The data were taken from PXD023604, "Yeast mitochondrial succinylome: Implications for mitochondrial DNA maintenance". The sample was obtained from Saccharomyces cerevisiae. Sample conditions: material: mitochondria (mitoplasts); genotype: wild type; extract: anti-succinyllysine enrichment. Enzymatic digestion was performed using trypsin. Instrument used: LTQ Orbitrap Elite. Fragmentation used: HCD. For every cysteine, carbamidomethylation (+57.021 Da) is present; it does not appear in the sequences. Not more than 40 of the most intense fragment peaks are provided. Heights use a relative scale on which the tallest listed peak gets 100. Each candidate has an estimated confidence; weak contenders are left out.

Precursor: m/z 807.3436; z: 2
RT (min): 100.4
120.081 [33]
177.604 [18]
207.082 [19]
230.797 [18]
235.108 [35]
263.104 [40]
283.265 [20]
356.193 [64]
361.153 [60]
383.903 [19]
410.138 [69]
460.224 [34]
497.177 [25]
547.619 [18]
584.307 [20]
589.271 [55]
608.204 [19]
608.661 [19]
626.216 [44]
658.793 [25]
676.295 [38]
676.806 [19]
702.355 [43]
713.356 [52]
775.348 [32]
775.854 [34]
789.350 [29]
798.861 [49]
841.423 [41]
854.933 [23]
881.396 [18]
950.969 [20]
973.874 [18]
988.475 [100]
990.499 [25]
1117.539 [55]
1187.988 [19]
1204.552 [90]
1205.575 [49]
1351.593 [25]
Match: FDM(+15.99)SEFQEK(+100.02)HTV (90%)
Molecular formula: C70H100N16O26S; Monoisotopic mass: 1612.6715 Da; Cleavages seen: 7 of 11; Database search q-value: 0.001; From protein: Heat shock protein 78, mitochondrial (HSP78, P33416); Residues: 568-579; Neutral mass: 1612.673 Da; Peptide ends: one end was not made by the enzyme
Fragment matches: 988.48 = y7, 1204.55 = y9, 410.14 = b3, 356.19 = y3, 713.36 = y5, 626.22 = b5, 263.10 = b2, 676.30 = y10++, 235.11 = a2, 775.85 = parent-CH4SO++ iso1, 120.08 = F immonium, 775.35 = parent-CH4SO++, 1351.59 = y10, 497.18 = b4, 584.31 = y4, 608.20 = b5-H2O